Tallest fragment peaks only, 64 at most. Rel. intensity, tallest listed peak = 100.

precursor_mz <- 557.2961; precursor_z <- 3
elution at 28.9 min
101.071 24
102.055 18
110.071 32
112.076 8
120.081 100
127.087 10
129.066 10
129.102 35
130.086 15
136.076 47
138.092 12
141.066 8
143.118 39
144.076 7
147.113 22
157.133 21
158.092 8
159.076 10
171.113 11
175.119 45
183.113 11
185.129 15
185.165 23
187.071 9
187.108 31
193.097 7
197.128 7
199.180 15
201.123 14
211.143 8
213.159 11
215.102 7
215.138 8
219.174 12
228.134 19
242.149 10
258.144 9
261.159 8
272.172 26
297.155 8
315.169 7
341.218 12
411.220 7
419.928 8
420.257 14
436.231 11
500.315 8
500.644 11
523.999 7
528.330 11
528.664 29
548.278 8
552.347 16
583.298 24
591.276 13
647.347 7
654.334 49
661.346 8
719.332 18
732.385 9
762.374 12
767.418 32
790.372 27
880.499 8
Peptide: [Carbamidomethyl]-IGSFEQALIAFFNR
Match confidence: very likely, 90%
PTMs: carbamidomethylation on the N-terminus; Monoisotopic mass: 1668.8624 Da; Bond coverage: 11 of 13; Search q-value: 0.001; Observed mass: 1668.866 Da; Order not fixed by the main ion series: F4-E5, F12-N13
Peak labels: 175.12 y1; 436.23 y3; 583.30 y4; 654.33 y5; 767.42 y6; 880.50 y7; 171.11 b1; 228.13 b2; 315.17 b3; 591.28 b5; 719.33 b6; 790.37 b7; 158.09 y1-NH3; 297.16 b3-H2O; 143.12 a1; 762.37 a7; 101.07 imm. Q; 102.06 imm. E; 120.08 imm. F

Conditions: Cleaved with trypsin. Instrument and fragmentation method: Q Exactive HF, HCD.